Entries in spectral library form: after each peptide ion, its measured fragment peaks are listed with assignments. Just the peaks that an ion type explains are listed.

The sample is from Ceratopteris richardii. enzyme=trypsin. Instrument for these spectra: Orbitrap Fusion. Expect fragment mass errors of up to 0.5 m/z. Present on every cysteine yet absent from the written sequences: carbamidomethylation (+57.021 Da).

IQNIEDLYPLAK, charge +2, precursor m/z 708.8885
242.18 / 17 b2
356.11 / 21 b3
428.16 / 45 y4
591.15 / 46 y5
592.25 / 20 y5 M+1
819.26 / 33 y7
948.32 / 64 y8
949.25 / 49 y8 M+1
989.25 / 50 b8
1061.38 / 22 y9
1175.33 / 100 y10
1176.35 / 48 y10 M+1
Probability: 99%

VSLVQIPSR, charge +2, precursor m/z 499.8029
282.11 / 13 b3-H2O
359.03 / 47 y3
360.04 / 12 y3 M+1
371.10 / 15 a4
399.10 / 32 b4
407.12 / 13 y7^2+
472.21 / 38 y4
473.21 / 13 y4 M+1
490.42 / 100 p-H2O^2+
527.16 / 14 b5
600.16 / 69 y5
601.31 / 20 y5 M+1
640.17 / 35 b6
699.22 / 29 y6
700.23 / 16 y6 M+1
812.29 / 36 y7
Probability: 99%

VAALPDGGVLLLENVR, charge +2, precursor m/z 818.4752
355.19 / 47 b4
356.16 / 11 b4 M+1
388.10 / 8 y3
517.27 / 21 y4
630.38 / 16 y5
632.41 / 9 y12-H2O^2+
641.42 / 53 y12^2+
743.36 / 13 y6
809.74 / 12 p-H2O^2+
856.53 / 9 y7
955.52 / 12 y8
1006.34 / 35 b11
1007.34 / 10 b11 M+1
1069.47 / 16 y10
1119.60 / 8 b12
1248.67 / 13 b13
1281.61 / 100 y12
1282.75 / 65 y12 M+1
Probability: 99%